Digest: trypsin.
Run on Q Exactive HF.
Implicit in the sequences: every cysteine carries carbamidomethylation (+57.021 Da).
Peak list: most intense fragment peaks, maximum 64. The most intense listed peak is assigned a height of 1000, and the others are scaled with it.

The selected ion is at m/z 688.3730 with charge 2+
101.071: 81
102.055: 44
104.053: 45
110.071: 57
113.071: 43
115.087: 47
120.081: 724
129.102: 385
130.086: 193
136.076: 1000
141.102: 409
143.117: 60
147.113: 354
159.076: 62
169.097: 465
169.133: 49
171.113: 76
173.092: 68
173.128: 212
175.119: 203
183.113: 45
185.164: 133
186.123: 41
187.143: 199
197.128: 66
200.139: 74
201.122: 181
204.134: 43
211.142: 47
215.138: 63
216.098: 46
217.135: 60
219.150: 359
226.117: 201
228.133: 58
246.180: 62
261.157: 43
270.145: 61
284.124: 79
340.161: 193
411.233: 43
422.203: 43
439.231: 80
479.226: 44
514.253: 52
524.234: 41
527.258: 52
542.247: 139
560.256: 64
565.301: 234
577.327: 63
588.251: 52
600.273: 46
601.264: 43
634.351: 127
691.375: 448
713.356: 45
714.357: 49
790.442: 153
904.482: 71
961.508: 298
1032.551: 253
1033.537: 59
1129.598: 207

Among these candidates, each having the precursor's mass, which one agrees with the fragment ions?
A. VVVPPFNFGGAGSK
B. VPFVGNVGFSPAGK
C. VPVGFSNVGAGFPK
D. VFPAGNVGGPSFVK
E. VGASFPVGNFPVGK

VFPAGNVGGPSFVK, candidate D. Matched b and y ions per candidate: 1 for A, 4 for B, 2 for C, 11 for D and 3 for E.

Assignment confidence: near certain, 99%
Peak labels:
- Imm-F, 120.081
- y1-H2O+, 129.102
- y1-NH3+, 130.086
- y1+, 147.113
- a2+, 219.150
- internal PAG, 226.117
- y2+, 246.180
- internal PAGN, 340.161
- internal PAGNV, 439.231
- y12++, 565.301
- y5+, 577.327
- y6+, 634.351
- y7+, 691.375
- y8+, 790.442
- y9+, 904.482
- y10+, 961.508
- y11+, 1032.551
- y11+ isotope, 1033.537
- y12+, 1129.598